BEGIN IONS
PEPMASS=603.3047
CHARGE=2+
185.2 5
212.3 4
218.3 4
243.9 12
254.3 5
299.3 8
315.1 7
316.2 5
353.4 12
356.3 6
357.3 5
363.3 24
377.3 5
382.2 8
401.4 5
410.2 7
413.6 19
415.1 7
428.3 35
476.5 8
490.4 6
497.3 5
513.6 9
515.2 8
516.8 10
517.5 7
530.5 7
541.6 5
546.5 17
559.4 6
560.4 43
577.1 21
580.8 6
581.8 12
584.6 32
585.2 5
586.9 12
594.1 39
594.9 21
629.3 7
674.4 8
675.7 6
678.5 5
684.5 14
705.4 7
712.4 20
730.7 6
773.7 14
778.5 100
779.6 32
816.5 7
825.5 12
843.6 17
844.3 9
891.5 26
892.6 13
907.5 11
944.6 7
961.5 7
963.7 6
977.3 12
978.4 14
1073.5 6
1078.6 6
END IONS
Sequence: GADAISNTLSEK, 99%
PTMs: none; Formula: C49H84N14O21; Theoretical neutral mass: 1204.5935 Da; Error: +1.1 ppm; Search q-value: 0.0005; Measured neutral mass: 1204.595 Da
Peak labels: y3 (363.3), y4 (476.5), y5 (577.1), y7 (778.5), y8 (891.5), b3 (243.9), b4 (315.1), b5 (428.3), b6 (515.2), b7 (629.3), b9 (843.6), y5-H2O (559.4), y5-NH3 (560.4), y6-NH3 (674.4), y9-H2O (944.6), b5-H2O (410.2), b6-H2O (497.3), b8-H2O (712.4), b9-H2O (825.5), precursor-H2O^2+ (594.1), y7 isotope (779.6), y8 isotope (892.6)

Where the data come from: The study covers Bathymodiolus thermophilus and Bathymodiolus azoricus. Conditions of this sample: material: gill tissue. The digestion used trypsin. Fragments were measured at unit resolution, so match them within 0.5 m/z.